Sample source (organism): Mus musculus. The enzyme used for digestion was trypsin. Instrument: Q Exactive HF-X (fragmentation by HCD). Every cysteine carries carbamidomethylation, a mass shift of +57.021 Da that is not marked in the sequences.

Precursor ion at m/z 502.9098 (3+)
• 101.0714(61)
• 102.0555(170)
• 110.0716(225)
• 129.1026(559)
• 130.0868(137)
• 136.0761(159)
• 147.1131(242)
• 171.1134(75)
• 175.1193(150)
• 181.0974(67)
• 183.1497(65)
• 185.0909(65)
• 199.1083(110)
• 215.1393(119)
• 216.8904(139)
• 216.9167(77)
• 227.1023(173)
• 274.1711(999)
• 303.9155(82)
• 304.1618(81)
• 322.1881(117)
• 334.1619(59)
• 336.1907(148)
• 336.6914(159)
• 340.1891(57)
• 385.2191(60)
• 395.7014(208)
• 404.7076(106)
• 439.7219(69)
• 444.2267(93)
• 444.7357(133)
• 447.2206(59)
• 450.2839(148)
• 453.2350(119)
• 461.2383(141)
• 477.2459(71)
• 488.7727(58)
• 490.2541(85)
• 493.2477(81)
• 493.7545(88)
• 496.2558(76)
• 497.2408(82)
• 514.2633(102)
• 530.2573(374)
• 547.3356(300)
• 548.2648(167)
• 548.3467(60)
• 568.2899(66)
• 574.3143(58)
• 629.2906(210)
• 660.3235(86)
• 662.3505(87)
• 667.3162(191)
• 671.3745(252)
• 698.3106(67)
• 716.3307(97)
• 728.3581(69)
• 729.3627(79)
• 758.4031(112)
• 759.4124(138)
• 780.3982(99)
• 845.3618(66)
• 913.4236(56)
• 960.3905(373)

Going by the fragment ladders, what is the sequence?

Given a precursor m/z of 502.9098 and a charge of 3+, the neutral mass equals 1505.708 Da.

Beginning at water plus a proton (19.018), read the y ions from the C-terminus:
y1 175.1193: +156.1015 = R
y2 322.1881: +147.0688 = F
y3 450.2839: +128.0958 = K
y4 547.3356: +97.0517 = P
Gap from the last y ion to MH+: 959.38 = a gap, left open

b-ion series, N-terminus onward, starting at 1.007 (a proton):
b 385.2191: +384.2118 = a gap, left open
b 514.2633: +129.0442 = E
b 629.2906: +115.0273 = a mass that would fit D
b 716.3307: +87.0401 = S
b 845.3618: +129.0311 = E
b 960.3905: +115.0287 = D

From these steps alone: [384.2118 Da]E[115.0273 Da]SEDPKFR.

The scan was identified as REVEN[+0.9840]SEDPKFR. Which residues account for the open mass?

384.2118 Da is REV, whose residues add up to 384.212.
115.0273 Da is N[+0.9840], whose residues add up to 115.027.
Its calculated mass is 1505.711 Da, and the precursor gives 1505.708.

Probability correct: 0.99
Ion assignments: imm(E) = 102.0555; y(1) = 175.1193; y(4)++ = 274.1711; y(2) = 322.1881; b(3) = 385.2191; y(7)++ = 439.7219; y(3) = 450.2839; b(4)-H2O = 496.2558; y(8)++ = 497.2408; b(4) = 514.2633; y(4) = 547.3356; b(5) = 629.2906; b(6)-H2O = 698.3106; b(6) = 716.3307; b(7) = 845.3618; b(8) = 960.3905